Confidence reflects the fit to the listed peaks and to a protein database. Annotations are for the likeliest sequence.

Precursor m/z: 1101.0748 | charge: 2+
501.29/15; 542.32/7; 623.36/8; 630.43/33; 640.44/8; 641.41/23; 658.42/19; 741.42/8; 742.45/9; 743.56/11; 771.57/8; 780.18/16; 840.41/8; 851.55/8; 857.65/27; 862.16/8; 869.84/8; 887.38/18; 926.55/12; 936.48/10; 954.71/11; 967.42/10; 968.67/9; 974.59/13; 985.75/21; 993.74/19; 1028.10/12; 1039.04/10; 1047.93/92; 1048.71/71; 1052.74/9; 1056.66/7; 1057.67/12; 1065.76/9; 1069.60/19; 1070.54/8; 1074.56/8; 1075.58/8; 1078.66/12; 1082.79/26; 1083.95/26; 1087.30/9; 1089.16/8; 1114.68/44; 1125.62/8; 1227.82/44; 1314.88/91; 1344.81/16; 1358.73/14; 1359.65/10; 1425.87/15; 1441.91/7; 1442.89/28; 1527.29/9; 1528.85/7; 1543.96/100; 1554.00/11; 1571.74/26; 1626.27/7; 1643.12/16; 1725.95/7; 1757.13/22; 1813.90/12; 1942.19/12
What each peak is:
501.29: y4
630.43: y5 +E
743.56: y6 +I
857.65: y7 +N
985.75: y8 +Q
1114.68: y9 +E
1227.82: y10 +L
1314.88: y11 +S
1442.89: y12 +Q
1543.96: y13 +T
1643.12: y14 +V
1757.13: y15 +N
993.74: y17++ +TQ
658.42: b6
887.38: b8 +TQ
974.59: b9 +S
1344.81: b12 +LEQ
1571.74: b14 +NI
1813.90: b16 +EL
1942.19: b17 +Q
968.67: y8-NH3
1425.87: y12-NH3
542.32: b5-NH3
640.44: b6-H2O
641.41: b6-NH3
741.42: b7-H2O
742.45: b7-NH3
1069.60: b10-H2O
1441.91: b13-NH3
1554.00: b14-H2O
1070.54: b10-H2O isotope
Suggested sequence: NTTQNVTQSLEQNIELQLK (0.99)
Calculated monoisotopic mass: 2200.1335 Da
Precursor mass error: +0.7 ppm
Share of listed intensity explained: 59%
Backbone bonds with an ion: 15 of 18
Protein: Methyl-accepting chemotaxis protein McpC (mcpC, P54576)
Observed mass: 2200.135 Da
Stretches of unproven order: N1-T2, T3-Q4, L18-K19

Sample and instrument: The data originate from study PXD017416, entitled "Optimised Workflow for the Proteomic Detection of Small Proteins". Derived from Bacillus subtilis subsp. subtilis str. 168. Sample details: strain: 168 trp+; material: cells; extract: trypsin digest; method: LTQ Orbitrap Elite, CID. Proteins were subjected to digestion with trypsin. Fragmentation was done with CID. Fragments were measured at unit resolution, so match them within 0.5 m/z.